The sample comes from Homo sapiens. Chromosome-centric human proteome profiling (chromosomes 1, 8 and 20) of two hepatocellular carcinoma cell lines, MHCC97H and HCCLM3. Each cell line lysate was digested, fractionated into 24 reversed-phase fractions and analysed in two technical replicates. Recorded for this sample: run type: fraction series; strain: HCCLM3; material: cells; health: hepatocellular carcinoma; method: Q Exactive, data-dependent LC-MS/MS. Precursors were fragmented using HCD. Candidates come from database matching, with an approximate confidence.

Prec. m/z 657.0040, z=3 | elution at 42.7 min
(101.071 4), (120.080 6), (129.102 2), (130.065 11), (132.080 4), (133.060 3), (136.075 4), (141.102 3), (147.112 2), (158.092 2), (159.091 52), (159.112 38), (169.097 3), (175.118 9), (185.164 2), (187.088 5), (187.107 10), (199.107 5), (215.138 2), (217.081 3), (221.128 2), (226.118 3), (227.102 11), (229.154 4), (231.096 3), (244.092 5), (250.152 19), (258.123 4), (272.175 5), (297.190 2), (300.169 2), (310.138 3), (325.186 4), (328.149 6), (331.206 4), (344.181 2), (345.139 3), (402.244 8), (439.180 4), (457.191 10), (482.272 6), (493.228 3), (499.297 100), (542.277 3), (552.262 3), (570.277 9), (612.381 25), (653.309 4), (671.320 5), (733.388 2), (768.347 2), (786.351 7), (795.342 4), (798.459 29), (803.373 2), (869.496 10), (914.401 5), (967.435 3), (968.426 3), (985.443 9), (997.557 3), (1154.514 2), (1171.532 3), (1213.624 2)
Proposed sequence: SVPETELTDQAWLPAGVR
Est. probability: 0.99
Elemental formula: C87H137N23O29; Calculated monoisotopic mass: 1967.9953 Da; Mass error: -2.6 ppm; Bond coverage: 10 of 17; Taxon: Homo sapiens
Peak labels:
(101.071 4) immonium Q, (120.080 6) unassigned, (129.102 2) unassigned, (130.065 11) unassigned, (132.080 4) unassigned, (133.060 3) unassigned, (136.075 4) unassigned, (141.102 3) unassigned, (147.112 2) unassigned, (158.092 2) y1-NH3, (159.091 52) immonium W, (159.112 38) a2, (169.097 3) b2-H2O, (175.118 9) y1, (185.164 2) unassigned, (187.088 5) unassigned, (187.107 10) b2, (199.107 5) int PE-CO, (215.138 2) int LT, (217.081 3) int TD, (221.128 2) unassigned, (226.118 3) int PAG, (227.102 11) int PE, (229.154 4) unassigned, (231.096 3) int ET, (244.092 5) int DQ, (250.152 19) y5^2, (258.123 4) int AW, (272.175 5) int WL-CO, (297.190 2) unassigned, (300.169 2) int WL, (310.138 3) int PET-H2O, (325.186 4) int PAGV, (328.149 6) int PET, (331.206 4) y3, (344.181 2) int TEL, (345.139 3) int TDQ, (402.244 8) y4, (439.180 4) unassigned, (457.191 10) int PETE, (482.272 6) y5-NH3, (493.228 3) unassigned, (499.297 100) y5, (542.277 3) unassigned, (552.262 3) unassigned, (570.277 9) int PETEL, (612.381 25) y6, (653.309 4) unassigned, (671.320 5) int PETELT, (733.388 2) unassigned, (768.347 2) unassigned, (786.351 7) unassigned, (795.342 4) unassigned, (798.459 29) y7, (803.373 2) unassigned, (869.496 10) y8, (914.401 5) unassigned, (967.435 3) unassigned, (968.426 3) unassigned, (985.443 9) unassigned, (997.557 3) y9, (1154.514 2) b11-NH3, (1171.532 3) b11, (1213.624 2) y11